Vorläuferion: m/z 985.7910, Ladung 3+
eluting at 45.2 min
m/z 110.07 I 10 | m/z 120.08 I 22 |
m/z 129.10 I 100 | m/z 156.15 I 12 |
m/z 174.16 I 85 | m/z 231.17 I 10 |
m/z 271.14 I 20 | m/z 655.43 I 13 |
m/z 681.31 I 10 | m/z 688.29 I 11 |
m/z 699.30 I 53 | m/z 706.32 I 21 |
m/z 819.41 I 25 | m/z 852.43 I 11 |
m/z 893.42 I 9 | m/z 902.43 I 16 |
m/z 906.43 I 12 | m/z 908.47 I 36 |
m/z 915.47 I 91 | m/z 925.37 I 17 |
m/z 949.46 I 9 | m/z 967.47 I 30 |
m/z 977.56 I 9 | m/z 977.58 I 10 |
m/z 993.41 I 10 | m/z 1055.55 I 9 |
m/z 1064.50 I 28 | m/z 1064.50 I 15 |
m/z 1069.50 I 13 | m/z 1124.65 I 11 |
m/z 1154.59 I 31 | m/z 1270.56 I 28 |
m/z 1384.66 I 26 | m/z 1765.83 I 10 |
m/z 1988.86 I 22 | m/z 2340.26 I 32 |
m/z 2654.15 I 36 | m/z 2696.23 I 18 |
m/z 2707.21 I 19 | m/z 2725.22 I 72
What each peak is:
110.07 imm. H
120.08 imm. F
231.17 y2
706.32 b7
819.41 b8
906.43 b9
1069.50 b10
1270.56 b23²⁺
1384.66 b13
2654.15 b24
2696.23 y24-H2O
2707.21 b25-H2O
2725.22 b25
Sequence: GPSQAQHISYSLDGGYTFQHYSDNAVL
Estimated probability: 0.90
Chemical formula: C131H187N35O44
Calculated mass: 2954.3471 Da
Share of listed intensity explained: 31%
Bonds covered: 8 of 26
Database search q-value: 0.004
Precursor neutral mass: 2954.351 Da
Peptide ends: one end was not made by the enzyme

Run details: Peptides were produced with trypsin as the protease.